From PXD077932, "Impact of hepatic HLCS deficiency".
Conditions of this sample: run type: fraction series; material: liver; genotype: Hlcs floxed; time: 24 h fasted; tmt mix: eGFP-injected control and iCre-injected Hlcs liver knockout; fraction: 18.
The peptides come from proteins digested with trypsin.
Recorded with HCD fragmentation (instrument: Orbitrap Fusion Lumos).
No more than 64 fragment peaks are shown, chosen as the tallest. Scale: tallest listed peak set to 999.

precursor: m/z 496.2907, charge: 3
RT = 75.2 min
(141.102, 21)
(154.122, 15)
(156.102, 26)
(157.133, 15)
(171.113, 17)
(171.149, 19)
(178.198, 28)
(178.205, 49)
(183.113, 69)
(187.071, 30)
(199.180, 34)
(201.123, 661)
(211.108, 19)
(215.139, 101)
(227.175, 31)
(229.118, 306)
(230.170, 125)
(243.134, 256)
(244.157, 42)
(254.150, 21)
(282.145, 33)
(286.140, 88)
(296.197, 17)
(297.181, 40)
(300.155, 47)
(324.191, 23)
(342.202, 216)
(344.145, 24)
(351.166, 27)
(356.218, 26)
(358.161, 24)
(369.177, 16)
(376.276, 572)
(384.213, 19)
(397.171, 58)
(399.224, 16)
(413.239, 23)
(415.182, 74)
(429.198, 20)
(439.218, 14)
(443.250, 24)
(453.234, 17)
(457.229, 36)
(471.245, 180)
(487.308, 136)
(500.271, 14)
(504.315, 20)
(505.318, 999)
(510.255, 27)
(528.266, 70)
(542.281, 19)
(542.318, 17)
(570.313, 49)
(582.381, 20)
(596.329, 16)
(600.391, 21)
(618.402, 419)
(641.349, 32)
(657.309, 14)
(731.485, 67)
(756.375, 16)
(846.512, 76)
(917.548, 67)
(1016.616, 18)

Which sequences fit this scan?
DLLEVADILEK(+229.16)
Conf.: 99%

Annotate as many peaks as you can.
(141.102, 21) [?]
(154.122, 15) [?]
(156.102, 26) [?]
(157.133, 15) [?]
(171.113, 17) [int VA]
(171.149, 19) [?]
(178.198, 28) [?]
(178.205, 49) [?]
(183.113, 69) [?]
(187.071, 30) [int AD]
(199.180, 34) [int LL-CO]
(201.123, 661) [a2+]
(211.108, 19) [b2-H2O+]
(215.139, 101) [int LE-CO]
(227.175, 31) [int LL]
(229.118, 306) [b2+]
(230.170, 125) [intact tag]
(243.134, 256) [int LE]
(244.157, 42) [y2-H2O++]
(254.150, 21) [?]
(282.145, 33) [int EVA-H2O]
(286.140, 88) [int VAD]
(296.197, 17) [?]
(297.181, 40) [?]
(300.155, 47) [int EVA]
(324.191, 23) [b3-H2O+]
(342.202, 216) [b3+]
(344.145, 24) [?]
(351.166, 27) [?]
(356.218, 26) [int LLE]
(358.161, 24) [?]
(369.177, 16) [?]
(376.276, 572) [y1+]
(384.213, 19) [?]
(397.171, 58) [?]
(399.224, 16) [int VADI]
(413.239, 23) [int LEVA]
(415.182, 74) [int EVAD]
(429.198, 20) [?]
(439.218, 14) [?]
(443.250, 24) [a4+]
(453.234, 17) [b4-H2O+]
(457.229, 36) [?]
(471.245, 180) [b4+]
(487.308, 136) [y2-H2O+]
(500.271, 14) [?]
(504.315, 20) [?]
(505.318, 999) [y2+]
(510.255, 27) [?]
(528.266, 70) [?]
(542.281, 19) [?]
(542.318, 17) [a5+]
(570.313, 49) [b5+]
(582.381, 20) [?]
(596.329, 16) [?]
(600.391, 21) [y3-H2O+]
(618.402, 419) [y3+]
(641.349, 32) [b6+]
(657.309, 14) [?]
(731.485, 67) [y4+]
(756.375, 16) [b7+]
(846.512, 76) [y5+]
(917.548, 67) [y6+]
(1016.616, 18) [y7+]

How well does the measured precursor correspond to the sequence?
A theoretical m/z of 496.2904 puts the error at +0.6 ppm.

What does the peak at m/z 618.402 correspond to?
At m/z 618.402 the ion is y3+, which denotes the last 3 residues (LEK), charge 1+.

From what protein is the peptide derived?
GrpE protein homolog 1, mitochondrial (Grpel1, Q99LP6), residues 110 to 120.

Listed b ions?
b2, b3, b4, b5, b6 and b7.